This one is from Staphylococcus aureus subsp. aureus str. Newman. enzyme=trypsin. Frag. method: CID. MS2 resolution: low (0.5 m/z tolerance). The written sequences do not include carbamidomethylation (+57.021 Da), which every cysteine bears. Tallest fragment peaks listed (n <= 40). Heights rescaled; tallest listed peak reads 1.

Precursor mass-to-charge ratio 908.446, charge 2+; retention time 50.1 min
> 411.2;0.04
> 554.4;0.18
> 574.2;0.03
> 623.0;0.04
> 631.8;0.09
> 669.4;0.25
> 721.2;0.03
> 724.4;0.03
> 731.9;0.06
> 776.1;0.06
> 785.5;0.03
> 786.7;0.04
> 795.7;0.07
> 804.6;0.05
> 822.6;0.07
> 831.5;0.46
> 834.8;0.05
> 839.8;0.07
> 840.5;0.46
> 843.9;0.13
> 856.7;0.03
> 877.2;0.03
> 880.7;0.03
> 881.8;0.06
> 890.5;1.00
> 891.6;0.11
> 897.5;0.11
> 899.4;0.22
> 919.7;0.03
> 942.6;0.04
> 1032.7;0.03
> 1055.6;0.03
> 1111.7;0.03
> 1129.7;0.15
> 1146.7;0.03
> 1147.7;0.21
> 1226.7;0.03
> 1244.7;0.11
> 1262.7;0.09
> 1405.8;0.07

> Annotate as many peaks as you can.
[(554.4, "y5"), (669.4, "y6"), (897.5, "y8"), (1405.8, "y12"), (843.9, "y14++"), (411.2, "b3"), (804.6, "b6"), (919.7, "b7"), (1032.7, "b8"), (1147.7, "b9"), (1262.7, "b10"), (631.8, "b10++"), (831.5, "b14++"), (1129.7, "b9-H2O"), (1244.7, "b10-H2O"), (899.4, "precursor-H2O++")]

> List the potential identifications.
ER(+10.01)DINR(+10.01)DIDDAEQAK(+8.01), near certain, 99%

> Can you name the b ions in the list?
b3, b6, b7, b8, b9, b10 and b14.

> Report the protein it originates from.
ATP synthase subunit b (atpF, A6QIV1), residues 51 to 65.

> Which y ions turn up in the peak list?
y5, y6, y8, y12 and y14.

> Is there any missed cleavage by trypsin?
There are none.